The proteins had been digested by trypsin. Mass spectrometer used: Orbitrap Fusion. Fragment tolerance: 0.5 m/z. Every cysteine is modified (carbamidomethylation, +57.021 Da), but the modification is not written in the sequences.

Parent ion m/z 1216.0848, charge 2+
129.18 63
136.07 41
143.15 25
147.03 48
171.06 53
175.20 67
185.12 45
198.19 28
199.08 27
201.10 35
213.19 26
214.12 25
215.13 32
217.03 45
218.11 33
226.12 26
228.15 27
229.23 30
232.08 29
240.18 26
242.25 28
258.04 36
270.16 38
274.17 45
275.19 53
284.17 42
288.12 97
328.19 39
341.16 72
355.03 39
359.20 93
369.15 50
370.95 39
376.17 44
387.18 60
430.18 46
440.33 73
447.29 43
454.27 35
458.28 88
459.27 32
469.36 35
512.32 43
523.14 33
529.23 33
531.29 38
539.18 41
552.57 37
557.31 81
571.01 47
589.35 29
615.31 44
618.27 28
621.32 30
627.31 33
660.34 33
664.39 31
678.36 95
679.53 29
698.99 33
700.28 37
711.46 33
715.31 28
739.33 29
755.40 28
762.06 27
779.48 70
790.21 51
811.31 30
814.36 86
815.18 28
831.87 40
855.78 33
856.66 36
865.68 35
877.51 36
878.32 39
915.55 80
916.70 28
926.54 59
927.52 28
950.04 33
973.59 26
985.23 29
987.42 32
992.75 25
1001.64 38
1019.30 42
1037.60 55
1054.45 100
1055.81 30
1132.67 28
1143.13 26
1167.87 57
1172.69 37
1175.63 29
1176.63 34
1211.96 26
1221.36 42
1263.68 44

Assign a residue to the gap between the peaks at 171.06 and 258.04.
A gap of 86.98 fits serine (S), residue mass 87.03.

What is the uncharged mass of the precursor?
Take the m/z, subtract 1.00728, multiply what remains by 2, and you get 2430.155 Da.

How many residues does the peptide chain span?
A total of 24 residues.

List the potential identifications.
AVSEAVIDNSDYIQFTGSSATGAK (99%)

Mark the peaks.
147.03 y1, 275.19 y3, 376.17 y4, 447.29 y5, 621.32 y7, 678.36 y8, 779.48 y9, 926.54 y10, 1054.45 y11, 171.06 b2, 258.04 b3, 387.18 b4, 458.28 b5, 557.31 b6, 240.18 b3-H2O, 369.15 b4-H2O, 143.15 a2, 136.07 imm Y, 459.27 b5 isotope, 679.53 y8 isotope, 927.52 y10 isotope

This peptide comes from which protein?
Aldehyde dehydrogenase (MSMEG_0889, A0QQV4), residues 206 to 229.